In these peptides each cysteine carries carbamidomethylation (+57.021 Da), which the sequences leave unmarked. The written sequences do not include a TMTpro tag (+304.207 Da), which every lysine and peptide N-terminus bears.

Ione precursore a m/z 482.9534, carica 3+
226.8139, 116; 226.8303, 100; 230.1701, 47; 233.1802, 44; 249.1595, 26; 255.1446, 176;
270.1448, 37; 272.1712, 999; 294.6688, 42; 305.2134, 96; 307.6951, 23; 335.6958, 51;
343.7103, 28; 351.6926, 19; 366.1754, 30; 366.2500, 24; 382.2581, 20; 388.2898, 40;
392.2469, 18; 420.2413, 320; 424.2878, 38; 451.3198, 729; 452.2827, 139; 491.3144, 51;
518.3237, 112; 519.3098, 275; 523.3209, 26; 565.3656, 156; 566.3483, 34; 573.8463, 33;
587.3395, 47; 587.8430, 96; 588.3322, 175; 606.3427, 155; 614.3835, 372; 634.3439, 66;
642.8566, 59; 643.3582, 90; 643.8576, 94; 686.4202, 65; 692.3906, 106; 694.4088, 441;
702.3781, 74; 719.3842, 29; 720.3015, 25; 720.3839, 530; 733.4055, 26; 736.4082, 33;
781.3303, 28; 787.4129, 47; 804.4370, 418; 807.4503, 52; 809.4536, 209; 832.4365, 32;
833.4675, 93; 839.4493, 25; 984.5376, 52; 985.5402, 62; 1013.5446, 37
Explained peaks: 305.2134 intact tag; 307.6951 y2++; 392.2469 a1+; 420.2413 b1+; 451.3198 y1+; 491.3144 a2+; 519.3098 b2+; 588.3322 b3-H2O+; 606.3427 b3+; 614.3835 y2+; 692.3906 a4+; 702.3781 b4-H2O+; 720.3839 b4+; 833.4675 b5+
Candidates, best first:
- DVSNLYK, 0.99
Elemental formula: C53[13C]14H109N11[15N]4O19
Monoisotopic mass: 1445.8375 Da
Matched intensity: 41%
Protein match: Uncharacterized protein (Bd2726, Q6MJP4)
Protein positions: 867-873
Precursor neutral mass: 1445.838 Da
Residues the ladder does not order: none

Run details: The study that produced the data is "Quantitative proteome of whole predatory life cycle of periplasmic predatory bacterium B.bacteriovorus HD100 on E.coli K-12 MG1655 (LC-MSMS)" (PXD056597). Organism of origin: Bdellovibrio bacteriovorus HD100. Sample details: strain: HD100 and K-12 MG1655; material: cell pellet; genotype: wild type; medium: Ca/HEPES buffer. Protein digestion was performed with trypsin. Instrument used: Orbitrap Fusion Lumos.